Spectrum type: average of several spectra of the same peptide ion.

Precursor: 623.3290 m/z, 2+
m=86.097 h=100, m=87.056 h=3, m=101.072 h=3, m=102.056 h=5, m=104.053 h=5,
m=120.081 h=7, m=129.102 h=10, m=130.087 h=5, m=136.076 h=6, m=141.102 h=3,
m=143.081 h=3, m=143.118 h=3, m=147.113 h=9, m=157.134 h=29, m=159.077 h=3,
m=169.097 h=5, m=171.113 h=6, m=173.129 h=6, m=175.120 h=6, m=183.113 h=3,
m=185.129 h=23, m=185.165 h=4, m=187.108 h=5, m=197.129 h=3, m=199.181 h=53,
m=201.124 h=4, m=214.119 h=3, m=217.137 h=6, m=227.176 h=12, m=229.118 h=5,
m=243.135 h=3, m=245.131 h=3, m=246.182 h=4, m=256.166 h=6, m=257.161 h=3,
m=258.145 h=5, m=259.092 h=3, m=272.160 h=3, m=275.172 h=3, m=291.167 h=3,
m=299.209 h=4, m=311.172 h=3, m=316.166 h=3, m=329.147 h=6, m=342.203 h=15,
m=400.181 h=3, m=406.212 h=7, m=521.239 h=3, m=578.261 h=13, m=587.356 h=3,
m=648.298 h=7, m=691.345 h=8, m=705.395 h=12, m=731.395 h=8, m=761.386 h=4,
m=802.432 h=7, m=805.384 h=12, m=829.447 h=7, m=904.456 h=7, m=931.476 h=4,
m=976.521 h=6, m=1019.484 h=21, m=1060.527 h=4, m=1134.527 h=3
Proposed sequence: LIDVNLGDMQK
Probability correct: 99%
Modifications: none | Intensity explained: 60% | Backbone bonds with an ion: 9 of 10 | From protein: Universal stress protein A (uspA, P0AED0) | Residues: 50-60 | Organism: Escherichia coli | Order not shown by the fragments: none
Fragment ions: 86.097 imm(L/I), 199.181 a2, 1019.484 y9, 342.203 b3, 578.261 y5, 227.176 b2, 805.384 y7, 129.102 y1-H2O, 147.113 y1, 691.345 y6, 904.456 y8, 406.212 y3, 329.147 internal DVN, 171.113 internal LG, 258.145 y2-NH3, 104.053 imm(M), 130.087 y1-NH3, 229.118 internal ID, 201.124 internal ID-CO, 101.072 imm(Q), 214.119 internal VN, 143.118 internal LG-CO, 521.239 y4, 275.172 y2, 87.056 imm(N), 257.161 y2-H2O, 400.181 internal NLGD

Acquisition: Sample species: Escherichia coli. The peptide ions were fragmented by HCD.